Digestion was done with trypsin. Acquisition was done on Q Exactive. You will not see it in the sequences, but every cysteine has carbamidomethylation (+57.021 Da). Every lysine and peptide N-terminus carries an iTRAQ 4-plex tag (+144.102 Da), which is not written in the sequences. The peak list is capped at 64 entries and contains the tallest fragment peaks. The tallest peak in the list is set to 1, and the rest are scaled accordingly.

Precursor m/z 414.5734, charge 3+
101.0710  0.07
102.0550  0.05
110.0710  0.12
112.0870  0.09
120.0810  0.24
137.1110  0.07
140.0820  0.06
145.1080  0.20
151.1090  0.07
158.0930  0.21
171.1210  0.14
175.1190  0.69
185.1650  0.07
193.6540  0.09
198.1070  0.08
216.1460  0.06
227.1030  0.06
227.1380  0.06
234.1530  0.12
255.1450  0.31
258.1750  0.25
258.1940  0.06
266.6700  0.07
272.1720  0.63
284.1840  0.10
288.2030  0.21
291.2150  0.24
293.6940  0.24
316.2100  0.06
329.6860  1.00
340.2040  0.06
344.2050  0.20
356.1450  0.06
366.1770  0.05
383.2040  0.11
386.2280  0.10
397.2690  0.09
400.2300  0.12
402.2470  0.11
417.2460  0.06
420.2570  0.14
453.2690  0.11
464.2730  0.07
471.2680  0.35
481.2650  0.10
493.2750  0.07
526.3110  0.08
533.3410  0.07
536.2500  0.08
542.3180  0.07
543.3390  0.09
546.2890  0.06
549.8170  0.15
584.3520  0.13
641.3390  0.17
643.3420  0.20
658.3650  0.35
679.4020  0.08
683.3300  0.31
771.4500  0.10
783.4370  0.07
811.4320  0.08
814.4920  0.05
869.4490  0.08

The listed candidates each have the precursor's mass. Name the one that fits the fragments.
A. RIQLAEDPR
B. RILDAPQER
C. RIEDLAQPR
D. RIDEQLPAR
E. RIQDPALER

C = RIEDLAQPR.

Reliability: 0.99
Assignments:
101.07  Imm-Q
102.06  Imm-E
112.09  Imm-R-NH3
145.11  whole tag
151.11  b1++
158.09  y1-NH3
175.12  y1
255.15  y2-NH3
272.17  y2
329.69  b4++
383.20  y3-NH3
386.23  b5++
397.27  b2-NH3
400.23  y3
471.27  y4
526.31  b3-NH3
543.34  b3
584.35  y5
641.34  b4-NH3
658.37  b4
771.45  b5